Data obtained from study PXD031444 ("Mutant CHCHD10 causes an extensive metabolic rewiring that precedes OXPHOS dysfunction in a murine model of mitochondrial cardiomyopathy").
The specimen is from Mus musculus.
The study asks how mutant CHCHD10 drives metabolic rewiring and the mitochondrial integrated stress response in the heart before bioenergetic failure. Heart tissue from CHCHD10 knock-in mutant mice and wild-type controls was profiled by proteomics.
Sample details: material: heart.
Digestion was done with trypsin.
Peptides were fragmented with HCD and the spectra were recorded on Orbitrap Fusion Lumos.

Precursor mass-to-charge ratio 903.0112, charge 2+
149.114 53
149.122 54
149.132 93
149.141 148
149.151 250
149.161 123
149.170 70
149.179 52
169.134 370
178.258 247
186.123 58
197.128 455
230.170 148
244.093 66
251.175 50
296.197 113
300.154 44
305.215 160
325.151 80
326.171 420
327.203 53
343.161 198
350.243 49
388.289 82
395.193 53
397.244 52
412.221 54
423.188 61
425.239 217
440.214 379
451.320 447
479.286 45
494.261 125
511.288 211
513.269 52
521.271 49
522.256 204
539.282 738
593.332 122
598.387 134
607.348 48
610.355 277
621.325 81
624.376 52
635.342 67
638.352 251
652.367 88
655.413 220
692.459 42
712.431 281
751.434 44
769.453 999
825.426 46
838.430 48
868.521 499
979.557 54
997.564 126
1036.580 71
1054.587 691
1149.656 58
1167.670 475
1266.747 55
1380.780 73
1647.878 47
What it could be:
  VPVENVLGEVGGGFK(tmtpro), 99%
Chemical formula: C76[13C]7H134N18[15N]2O24 | Precursor mass error: +1.3 ppm | Explained intensity: 78% | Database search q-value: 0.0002 | From protein: Complex I assembly factor ACAD9, mitochondrial (Acad9, Q8JZN5) | Residues: 284-298 | Species: Mus musculus | Observed mass: 1804.008 Da | Order not shown by the fragments: V1-P2
Identified fragments: 169.134 [a2], 197.128 [b2], 244.093 [internal-EN], 296.197 [b3], 300.154 [internal-LGE], 305.215 [whole tag], 325.151 [internal-VEN-18], 326.171 [internal-PVE], 327.203 [internal-NVL], 343.161 [internal-VEN], 397.244 [a4], 425.239 [b4], 440.214 [internal-PVEN], 451.320 [y1], 511.288 [a5], 521.271 [b5-18], 522.256 [b5-17], 539.282 [b5], 598.387 [y2], 610.355 [a6], 621.325 [b6-17], 638.352 [b6], 652.367 [internal-PVENVL], 655.413 [y3], 712.431 [y4], 751.434 [b7], 769.453 [y5], 868.521 [y6], 979.557 [y7-18], 997.564 [y7], 1054.587 [y8], 1149.656 [y9-18], 1167.670 [y9], 1266.747 [y10], 1380.780 [y11]